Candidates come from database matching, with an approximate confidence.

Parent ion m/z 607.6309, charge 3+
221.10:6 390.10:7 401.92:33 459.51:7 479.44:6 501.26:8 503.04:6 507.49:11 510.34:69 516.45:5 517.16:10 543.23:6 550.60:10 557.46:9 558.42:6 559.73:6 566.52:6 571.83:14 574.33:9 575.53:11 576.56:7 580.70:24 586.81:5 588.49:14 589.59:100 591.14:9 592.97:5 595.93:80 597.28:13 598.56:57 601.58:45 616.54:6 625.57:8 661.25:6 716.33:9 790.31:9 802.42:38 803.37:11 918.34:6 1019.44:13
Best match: [TMT6plex]-DQSTEQTPSDLSQR
P(correct): 90%
Not ruled out: -
Modifications: a TMT 6/10/11-plex tag on the N-terminus
Formula: C70[13C]4H122N21[15N]O31
Precursor error: -2.3 ppm
Explained intensity: 44%
From protein: Deubiquitinating protein VCPIP1 (Vcpip1, Q8CF97)
Position in protein: 1125-1138
Measured neutral mass: 1819.871 Da
Explained peaks:
390.10 y3+
401.92 y7++
501.26 b7-H2O++
507.49 y9-H2O++
510.34 b7++
516.45 y9++
543.23 b3-NH3+
571.83 y10-H2O++
580.70 y10++
601.58 parent-H2O+++
661.25 b4+
716.33 b11++
790.31 b5+
802.42 y7+
803.37 y7+ iso1
918.34 b6+
1019.44 b7+

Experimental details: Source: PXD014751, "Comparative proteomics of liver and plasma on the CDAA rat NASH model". Sample origin: Rattus norvegicus. Protein digestion was performed with trypsin. Spectra were acquired by CID fragmentation; the instrument was Orbitrap Fusion Lumos. MS2 resolution: low (0.5 m/z tolerance).